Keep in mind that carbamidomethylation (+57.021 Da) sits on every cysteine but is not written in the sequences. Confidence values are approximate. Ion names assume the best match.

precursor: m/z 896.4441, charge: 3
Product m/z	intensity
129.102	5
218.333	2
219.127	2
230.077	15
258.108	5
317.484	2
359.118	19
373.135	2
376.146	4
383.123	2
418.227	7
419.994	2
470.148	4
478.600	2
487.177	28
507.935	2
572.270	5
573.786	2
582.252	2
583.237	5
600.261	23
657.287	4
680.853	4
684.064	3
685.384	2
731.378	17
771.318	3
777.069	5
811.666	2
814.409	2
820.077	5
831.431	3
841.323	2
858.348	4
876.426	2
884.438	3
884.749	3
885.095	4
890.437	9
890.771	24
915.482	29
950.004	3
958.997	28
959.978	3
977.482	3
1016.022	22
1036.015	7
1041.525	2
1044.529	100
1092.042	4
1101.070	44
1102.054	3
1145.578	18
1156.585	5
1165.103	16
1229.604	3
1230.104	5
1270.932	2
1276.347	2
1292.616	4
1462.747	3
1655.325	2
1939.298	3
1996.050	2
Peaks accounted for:
y1-H2O	129.10
b2	230.08
int(EQ)	258.11
b3	359.12
int(DEQ)	373.14
y4	418.23
b4-NH3	470.15
b4	487.18
a5	572.27
b5-H2O	582.25
b5-NH3	583.24
b5	600.26
b6	657.29
y14²⁺	680.85
y15²⁺	731.38
b7	771.32
y24³⁺	777.07
y17²⁺	831.43
b8-NH3	841.32
b8	858.35
y9	876.43
prec-H2O³⁺	890.44
prec-NH3³⁺	890.77
y19²⁺	915.48
y20-H2O²⁺	950.00
y20²⁺	959.00
y10	977.48
y21²⁺	1016.02
b21²⁺	1036.02
y22²⁺	1044.53
y23²⁺	1101.07
y12	1145.58
y24-NH3²⁺	1156.59
y24²⁺	1165.10
y25²⁺	1229.60
y25²⁺ iso1	1230.10
Call: NDEQLGNSPASITSKPATTSAAQPSSK - 0.99
Mods: none
Molecular formula: C110H183N33O45
Theoretical neutral mass: 2686.3046 Da
Bonds covered: 15 of 26
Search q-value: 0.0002
From protein: Meiotically up-regulated protein C8C9.04 (SPAC8C9.04, O14273)
Location: 190-216
Residues the ladder does not order: N1-D2, P9-A10, S11-I12, S14-K15, P16-A17, T19-A21, A22-Q23, P24-K27

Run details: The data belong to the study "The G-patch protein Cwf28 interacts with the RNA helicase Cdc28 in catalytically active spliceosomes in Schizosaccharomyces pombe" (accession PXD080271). The sample was sourced from Schizosaccharomyces pombe. Digestion enzyme: trypsin. Instrument: LTQ Orbitrap Elite, HCD.